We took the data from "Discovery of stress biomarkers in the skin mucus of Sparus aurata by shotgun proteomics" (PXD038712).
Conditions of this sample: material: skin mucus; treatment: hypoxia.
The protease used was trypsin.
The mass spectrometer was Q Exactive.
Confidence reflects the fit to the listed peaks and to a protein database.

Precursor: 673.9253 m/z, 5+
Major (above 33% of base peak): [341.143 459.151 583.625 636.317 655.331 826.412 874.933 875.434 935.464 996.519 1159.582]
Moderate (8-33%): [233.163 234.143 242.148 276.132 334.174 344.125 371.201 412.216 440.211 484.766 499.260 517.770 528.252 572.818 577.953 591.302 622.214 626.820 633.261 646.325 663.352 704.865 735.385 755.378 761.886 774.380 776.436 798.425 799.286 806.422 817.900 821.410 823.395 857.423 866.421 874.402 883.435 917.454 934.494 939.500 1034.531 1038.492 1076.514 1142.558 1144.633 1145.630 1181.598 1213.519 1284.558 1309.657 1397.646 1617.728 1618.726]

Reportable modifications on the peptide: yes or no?
None.

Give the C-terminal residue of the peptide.
Lysine (K)

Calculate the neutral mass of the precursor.
With 1.00728 as the proton mass, (m/z − 1.00728) × 5 = 3364.590 Da.

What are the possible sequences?
GYIANLGHGLYPDMDPENVGAFVEAVHQHSK
Assignment confidence: 99%

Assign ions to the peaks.
234.14 y2+, 276.13 int(GAF), 334.17 b3+, 341.14 int(PEN), 344.13 int(PDM), 371.20 y3+, 440.21 int(PENV), 459.15 int(PDMD), 499.26 y4+, 517.77 y9++, 583.63 y16+++, 591.30 y10++, 626.82 y11++, 636.32 y5+, 646.33 y12-H2O++, 655.33 y12++, 704.87 y13++, 735.39 y6+, 761.89 y14++, 798.43 a8+, 806.42 y7+, 817.90 y15-NH3++, 826.41 b8+, 874.93 y16++, 875.43 y16++ M+1, 883.44 b9+, 917.45 y8-H2O+, 935.46 y8+, 996.52 b10+, 1034.53 y9+, 1142.56 b11-NH3+, 1159.58 b11+, 1181.60 y10+, 1309.66 y12+, 1617.73 b15+, 1618.73 b15+ M+1

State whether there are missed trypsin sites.
No.

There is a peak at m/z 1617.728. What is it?
You are looking at b15+ at m/z 1617.728, which corresponds to the first 15 residues (GYIANLGHGLYPDMD), charge 1+.

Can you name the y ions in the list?
y2, y3, y4, y5, y6, y7, y8, y9, y10, y11, y12, y13, y14 and y16.

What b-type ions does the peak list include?
b3, b8, b9, b10, b11 and b15.